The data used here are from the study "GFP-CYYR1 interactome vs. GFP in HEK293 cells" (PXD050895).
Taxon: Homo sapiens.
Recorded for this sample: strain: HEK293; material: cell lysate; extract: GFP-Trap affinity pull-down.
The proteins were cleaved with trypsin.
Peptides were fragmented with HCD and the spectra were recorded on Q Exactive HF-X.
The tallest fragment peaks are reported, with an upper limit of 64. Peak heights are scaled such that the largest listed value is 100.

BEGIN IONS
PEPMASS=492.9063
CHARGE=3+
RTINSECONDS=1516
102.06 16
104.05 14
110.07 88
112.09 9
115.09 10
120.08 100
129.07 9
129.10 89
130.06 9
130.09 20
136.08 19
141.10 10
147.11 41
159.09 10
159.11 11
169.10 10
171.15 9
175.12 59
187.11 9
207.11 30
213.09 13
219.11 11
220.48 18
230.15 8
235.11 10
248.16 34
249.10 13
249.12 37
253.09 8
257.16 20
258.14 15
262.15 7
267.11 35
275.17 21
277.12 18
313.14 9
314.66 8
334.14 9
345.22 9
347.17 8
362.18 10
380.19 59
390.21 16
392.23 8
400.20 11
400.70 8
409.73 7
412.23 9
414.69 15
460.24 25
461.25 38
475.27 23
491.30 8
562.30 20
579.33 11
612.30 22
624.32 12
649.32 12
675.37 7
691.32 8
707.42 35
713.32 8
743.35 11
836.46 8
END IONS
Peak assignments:
m/z 147.11: y1
m/z 275.17: y3
m/z 412.23: y4
m/z 612.30: y6
m/z 743.35: y7
m/z 129.10: y1-H2O
m/z 130.09: y1-NH3
m/z 187.11: y2-NH3
m/z 257.16: y3-H2O
m/z 258.14: y3-NH3
m/z 102.06: E immonium
m/z 104.05: M immonium
m/z 110.07: H immonium
m/z 136.08: Y immonium
m/z 159.09: W immonium
Match: KYWQQMEAHAGK, 0.90
PTMs: none
Chemical formula: C66H97N19O18S
Precursor error: -0.6 ppm
Bond coverage: 5 of 11
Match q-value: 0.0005
Source protein: Zinc finger CCCH domain-containing protein 7B (ZC3H7B, Q9UGR2)
Location: 662-673
Species: Homo sapiens
Observed mass: 1475.697 Da
Residues the ladder does not order: K1-Q5, E7-A8, A10-G11